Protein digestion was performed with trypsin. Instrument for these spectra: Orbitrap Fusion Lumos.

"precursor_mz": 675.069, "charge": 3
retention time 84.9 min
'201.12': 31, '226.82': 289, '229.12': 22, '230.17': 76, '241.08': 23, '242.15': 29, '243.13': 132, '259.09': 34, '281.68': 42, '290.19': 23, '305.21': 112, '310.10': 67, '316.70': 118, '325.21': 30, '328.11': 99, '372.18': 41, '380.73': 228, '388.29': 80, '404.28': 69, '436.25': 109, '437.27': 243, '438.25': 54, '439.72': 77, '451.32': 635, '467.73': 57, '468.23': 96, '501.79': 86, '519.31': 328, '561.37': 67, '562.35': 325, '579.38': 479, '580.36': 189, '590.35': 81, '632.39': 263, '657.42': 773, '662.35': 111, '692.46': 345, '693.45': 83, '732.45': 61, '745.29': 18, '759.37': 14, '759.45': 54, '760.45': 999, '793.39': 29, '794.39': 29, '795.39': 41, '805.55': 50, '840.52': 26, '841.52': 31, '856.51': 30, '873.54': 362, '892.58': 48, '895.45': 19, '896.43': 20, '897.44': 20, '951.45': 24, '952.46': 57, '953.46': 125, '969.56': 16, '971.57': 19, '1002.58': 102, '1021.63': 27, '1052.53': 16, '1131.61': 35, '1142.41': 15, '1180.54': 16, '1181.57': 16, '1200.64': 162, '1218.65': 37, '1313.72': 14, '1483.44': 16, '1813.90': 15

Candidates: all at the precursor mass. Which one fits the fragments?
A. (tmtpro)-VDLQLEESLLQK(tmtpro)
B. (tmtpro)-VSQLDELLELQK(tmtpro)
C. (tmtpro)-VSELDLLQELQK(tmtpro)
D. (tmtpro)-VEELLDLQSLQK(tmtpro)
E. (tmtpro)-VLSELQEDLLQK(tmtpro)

(tmtpro)-VDLQLEESLLQK(tmtpro), option A.

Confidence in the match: 0.99
Peak assignments:
mz,ion
760.45,b(4)
451.32,y(1)
579.38,y(2)
873.54,b(5)
692.46,y(3)
519.31,b(2)
562.35,y(2)-17
632.39,b(3)
1200.64,b(8)-18
243.13,internal-LE
305.21,whole tag
1002.58,b(6)
404.28,b(1)
561.37,y(2)-18
732.45,a(4)
805.55,y(4)
892.58,y(5)
281.68,y(2)-17^2+
372.18,internal-LEE
1218.65,b(8)
1131.61,b(7)
259.09,internal-EE
201.12,internal-SL
856.51,b(5)-17
242.15,internal-LQ
1021.63,y(6)
241.08,internal-EE-18
290.19,y(2)^2+
229.12,internal-DL
1313.72,b(9)-18
Another precursor seems to contribute: (tmtpro)-MPEMTGVEFLEK(tmtpro) (3+), giving y(2) 580.36, b(3) 662.35, b(4) 793.39, y(4) 840.52, b(6) 951.45